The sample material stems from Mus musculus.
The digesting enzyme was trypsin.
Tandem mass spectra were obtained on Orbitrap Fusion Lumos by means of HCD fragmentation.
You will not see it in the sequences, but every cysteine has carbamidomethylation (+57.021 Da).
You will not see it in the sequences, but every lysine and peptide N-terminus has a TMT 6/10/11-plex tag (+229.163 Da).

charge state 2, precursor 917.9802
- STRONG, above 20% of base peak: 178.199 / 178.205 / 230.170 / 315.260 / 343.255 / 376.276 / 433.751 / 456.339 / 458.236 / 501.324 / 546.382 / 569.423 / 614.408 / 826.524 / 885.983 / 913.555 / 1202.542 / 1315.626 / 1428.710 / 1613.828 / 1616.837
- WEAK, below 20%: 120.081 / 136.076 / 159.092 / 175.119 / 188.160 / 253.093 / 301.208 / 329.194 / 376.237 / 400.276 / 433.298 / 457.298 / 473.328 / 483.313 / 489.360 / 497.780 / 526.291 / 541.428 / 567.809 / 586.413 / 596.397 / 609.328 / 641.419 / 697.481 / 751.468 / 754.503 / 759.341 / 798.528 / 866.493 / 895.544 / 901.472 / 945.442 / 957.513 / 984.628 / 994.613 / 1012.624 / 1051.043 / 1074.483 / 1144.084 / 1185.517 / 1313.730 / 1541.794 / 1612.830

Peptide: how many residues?
13 amino acid residues.

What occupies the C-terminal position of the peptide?
Arginine, i.e. R.

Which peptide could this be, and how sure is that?
LLIQESVWDEAM(+15.99)R [confident]

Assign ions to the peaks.
159.09 -> immonium W | 175.12 -> y1 | 230.17 -> whole tag | 315.26 -> a1 | 329.19 -> y3-CH4SO | 343.26 -> b1 | 456.34 -> b2 | 458.24 -> y4-CH4SO | 541.43 -> a3 | 569.42 -> b3 | 697.48 -> b4 | 759.34 -> y6-CH4SO | 798.53 -> a5 | 826.52 -> b5 | 885.98 -> p-CH4SO++ | 895.54 -> b6-H2O | 913.56 -> b6 | 945.44 -> y8-CH4SO | 984.63 -> a7 | 994.61 -> b7-H2O | 1012.62 -> b7 | 1074.48 -> y9-CH4SO | 1202.54 -> y10-CH4SO | 1313.73 -> b9 | 1315.63 -> y11-CH4SO | 1428.71 -> y12-CH4SO